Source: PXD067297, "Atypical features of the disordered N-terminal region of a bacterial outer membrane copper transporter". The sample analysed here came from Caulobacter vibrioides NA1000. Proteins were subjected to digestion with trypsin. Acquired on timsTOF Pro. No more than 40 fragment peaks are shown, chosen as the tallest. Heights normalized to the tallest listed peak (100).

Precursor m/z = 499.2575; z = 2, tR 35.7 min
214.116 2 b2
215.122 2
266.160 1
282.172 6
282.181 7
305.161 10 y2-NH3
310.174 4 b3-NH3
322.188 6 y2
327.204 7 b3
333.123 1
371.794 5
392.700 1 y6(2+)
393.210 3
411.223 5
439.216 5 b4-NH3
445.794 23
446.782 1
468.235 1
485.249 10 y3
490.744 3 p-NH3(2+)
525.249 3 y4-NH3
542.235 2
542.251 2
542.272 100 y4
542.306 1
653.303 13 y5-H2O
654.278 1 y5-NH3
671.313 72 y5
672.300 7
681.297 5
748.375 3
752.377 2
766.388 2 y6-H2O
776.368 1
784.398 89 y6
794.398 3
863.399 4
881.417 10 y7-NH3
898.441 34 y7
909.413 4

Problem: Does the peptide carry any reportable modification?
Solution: None.

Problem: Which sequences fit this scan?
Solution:
1) VNLEGYFR [confident, 99%]

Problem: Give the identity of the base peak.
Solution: m/z 542.272 is identified as y4, representing the last 4 residues (GYFR), charge 1+.

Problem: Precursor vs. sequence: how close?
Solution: The error is -2.4 ppm, given a calculated m/z of 499.2587.

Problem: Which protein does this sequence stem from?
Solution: 3-oxoacyl-[acyl-carrier-protein] reductase (CCNA_01747, A0A0H3C8Q3), residues 111 to 118.

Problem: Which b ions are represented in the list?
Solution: b2 and b3.